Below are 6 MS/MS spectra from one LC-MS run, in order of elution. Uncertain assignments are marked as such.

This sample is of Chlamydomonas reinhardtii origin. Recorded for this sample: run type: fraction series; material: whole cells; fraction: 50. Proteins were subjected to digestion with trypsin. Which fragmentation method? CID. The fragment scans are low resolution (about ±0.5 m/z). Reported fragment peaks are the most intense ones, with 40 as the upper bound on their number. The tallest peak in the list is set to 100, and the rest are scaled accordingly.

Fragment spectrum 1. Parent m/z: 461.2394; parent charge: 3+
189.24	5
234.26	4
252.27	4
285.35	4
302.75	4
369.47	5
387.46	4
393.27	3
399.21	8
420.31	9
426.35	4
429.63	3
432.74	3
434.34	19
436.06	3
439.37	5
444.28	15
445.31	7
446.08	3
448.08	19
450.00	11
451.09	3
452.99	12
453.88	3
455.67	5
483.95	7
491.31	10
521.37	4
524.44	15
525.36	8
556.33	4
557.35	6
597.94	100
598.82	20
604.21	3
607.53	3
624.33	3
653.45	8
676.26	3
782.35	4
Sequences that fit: unknown
Measured neutral mass: 1380.696 Da

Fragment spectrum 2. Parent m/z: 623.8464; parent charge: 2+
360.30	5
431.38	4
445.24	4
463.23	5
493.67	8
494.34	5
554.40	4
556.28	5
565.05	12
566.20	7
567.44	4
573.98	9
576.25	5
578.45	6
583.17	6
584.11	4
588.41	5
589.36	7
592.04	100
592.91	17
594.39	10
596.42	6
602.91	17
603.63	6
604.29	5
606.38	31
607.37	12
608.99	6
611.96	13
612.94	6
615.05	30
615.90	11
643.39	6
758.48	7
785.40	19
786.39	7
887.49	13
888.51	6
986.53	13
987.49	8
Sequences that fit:
1. M(+15.99)IVEDLVQKR, 70%
Measured neutral mass: 1245.678 Da
Peak annotations: {"p-H2O^2": 615.05, "y_8": 986.53, "y_7": 887.49, "y_8+i": 987.49, "y_6": 758.48, "y_5": 643.39, "y_7+i": 888.51, "b_3": 360.30, "a_5": 576.25, "b_5": 604.29, "y_3": 431.38}

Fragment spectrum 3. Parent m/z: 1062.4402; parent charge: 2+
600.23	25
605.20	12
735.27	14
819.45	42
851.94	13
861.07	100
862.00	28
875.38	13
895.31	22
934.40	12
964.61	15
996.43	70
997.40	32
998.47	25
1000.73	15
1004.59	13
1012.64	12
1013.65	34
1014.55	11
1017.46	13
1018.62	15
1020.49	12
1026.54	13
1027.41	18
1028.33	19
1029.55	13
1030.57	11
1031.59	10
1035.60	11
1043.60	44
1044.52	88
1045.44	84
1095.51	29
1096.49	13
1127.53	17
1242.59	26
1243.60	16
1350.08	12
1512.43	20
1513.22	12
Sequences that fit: no peptide assigned
Measured neutral mass: 2122.866 Da

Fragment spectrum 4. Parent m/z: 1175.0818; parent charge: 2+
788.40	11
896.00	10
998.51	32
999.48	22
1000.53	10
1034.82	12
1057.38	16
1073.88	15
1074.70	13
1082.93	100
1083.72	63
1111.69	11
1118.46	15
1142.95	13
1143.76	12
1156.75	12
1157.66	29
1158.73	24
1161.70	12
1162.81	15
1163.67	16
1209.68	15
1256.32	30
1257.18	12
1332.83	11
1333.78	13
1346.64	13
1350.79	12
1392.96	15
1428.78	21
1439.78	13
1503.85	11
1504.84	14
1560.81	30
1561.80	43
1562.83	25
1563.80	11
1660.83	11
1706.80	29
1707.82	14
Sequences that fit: no reliable match
Measured neutral mass: 2348.149 Da

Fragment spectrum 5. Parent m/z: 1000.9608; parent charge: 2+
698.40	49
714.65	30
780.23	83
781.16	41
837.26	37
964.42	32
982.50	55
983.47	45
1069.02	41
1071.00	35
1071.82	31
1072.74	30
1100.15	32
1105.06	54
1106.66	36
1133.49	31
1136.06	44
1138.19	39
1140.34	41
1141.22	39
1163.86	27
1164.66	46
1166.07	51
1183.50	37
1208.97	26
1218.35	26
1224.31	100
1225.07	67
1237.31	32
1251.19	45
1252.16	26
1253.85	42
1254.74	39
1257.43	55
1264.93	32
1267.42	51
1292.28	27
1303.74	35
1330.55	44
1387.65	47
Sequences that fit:
1. DALSNLGFDAEAVSSFDDK, 75%
Measured neutral mass: 1999.907 Da
Peak annotations: {"y_6": 698.40, "y_13": 1387.65, "y_12": 1330.55, "y_11": 1183.50, "b_13": 1303.74, "b_11": 1133.49}

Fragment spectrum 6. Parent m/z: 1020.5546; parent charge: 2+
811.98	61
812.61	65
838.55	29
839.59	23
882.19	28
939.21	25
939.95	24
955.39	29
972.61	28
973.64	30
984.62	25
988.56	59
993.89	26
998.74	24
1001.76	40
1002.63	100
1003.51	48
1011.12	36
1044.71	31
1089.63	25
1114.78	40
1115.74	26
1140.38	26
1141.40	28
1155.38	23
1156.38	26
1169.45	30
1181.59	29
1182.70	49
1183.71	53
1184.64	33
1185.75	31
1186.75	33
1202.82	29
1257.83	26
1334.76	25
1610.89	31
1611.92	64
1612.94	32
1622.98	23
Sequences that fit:
1. AC(+57.02)GEPPLLLSTAVLMALQR, 30%
Measured neutral mass: 2039.095 Da
Peak annotations: {"y_9": 1002.63, "y_15^2": 811.98, "y_9+i": 1003.51, "y_11": 1202.82, "b_8": 838.55, "y_9-H2O": 984.62, "y_10": 1089.63, "y_15": 1622.98}